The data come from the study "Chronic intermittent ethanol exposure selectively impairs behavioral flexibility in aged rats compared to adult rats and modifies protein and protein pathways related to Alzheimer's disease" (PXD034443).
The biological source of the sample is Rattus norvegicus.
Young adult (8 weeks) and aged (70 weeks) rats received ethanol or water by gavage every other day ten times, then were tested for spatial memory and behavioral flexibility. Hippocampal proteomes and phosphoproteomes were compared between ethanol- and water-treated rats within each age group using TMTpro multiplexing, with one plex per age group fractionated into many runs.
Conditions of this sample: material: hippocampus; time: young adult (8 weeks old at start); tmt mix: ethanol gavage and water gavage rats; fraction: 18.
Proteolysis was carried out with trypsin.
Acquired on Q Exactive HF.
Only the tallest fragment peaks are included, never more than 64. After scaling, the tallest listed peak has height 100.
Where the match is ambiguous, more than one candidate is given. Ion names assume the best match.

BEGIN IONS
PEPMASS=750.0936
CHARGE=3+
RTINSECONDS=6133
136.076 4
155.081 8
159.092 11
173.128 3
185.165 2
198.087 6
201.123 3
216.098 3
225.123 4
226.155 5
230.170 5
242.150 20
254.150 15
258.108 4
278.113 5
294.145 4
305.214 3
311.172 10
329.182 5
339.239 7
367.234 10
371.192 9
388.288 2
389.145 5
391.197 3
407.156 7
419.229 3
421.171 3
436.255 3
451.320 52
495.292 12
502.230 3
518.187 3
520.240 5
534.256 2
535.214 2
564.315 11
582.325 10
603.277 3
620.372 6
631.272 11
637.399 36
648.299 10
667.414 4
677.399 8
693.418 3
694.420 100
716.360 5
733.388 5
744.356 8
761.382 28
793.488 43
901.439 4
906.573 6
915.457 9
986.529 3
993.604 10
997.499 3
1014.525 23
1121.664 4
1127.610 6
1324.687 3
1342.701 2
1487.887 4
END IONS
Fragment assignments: immonium Y (136.076); int PG (155.081); immonium W (159.092); int SL-CO (173.128); int QS-H2O (198.087); int SL (201.123); int QS (216.098); b(2)-NH3 (225.123); b(2) (242.150); int PGV (254.150); int QE (258.108); int YN (278.113); whole tag (305.214); int IQS-H2O (311.172); int IQS (329.182); int IPGV (367.234); b(3) (371.192); int EYN-H2O (389.145); int YNI (391.197); int EYN (407.156); int QEY (421.171); y(1) (451.320); int PGVIQ (495.292); int EYNI (520.240); b(4) (534.256); int QEYN (535.214); int PGVIQS (582.325); y(2)-NH3 (620.372); b(5)-NH3 (631.272); y(2) (637.399); b(5) (648.299); y(9) 2+ (667.414); y(3)-NH3 (677.399); y(3) (694.420); a(6) (733.388); b(6)-NH3 (744.356); b(6) (761.382); y(4) (793.488); y(5) (906.573); b(8) (915.457); a(9) (986.529); y(6) (993.604); b(9)-NH3 (997.499); b(9) (1014.525); y(7) (1121.664); b(10) (1127.610); b(12)-H2O (1324.687); b(12) (1342.701); y(11) (1487.887)
Leading candidate: LQEYNIPGVIQSLVGWK[TMTpro]
Assignment confidence: high, 99%
PTMs: a TMTpro tag on K17
Molecular formula: C99[13C]7H167N23[15N]2O28
Error: +0.1 ppm
Backbone bonds with an ion: 14 of 16
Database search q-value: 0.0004
Protein match: Phosphatidate cytidylyltransferase 2 (Cds2, Q91XU8)
Protein's organism: Rattus norvegicus
Order not shown by the fragments: L1-Q2, P7-G8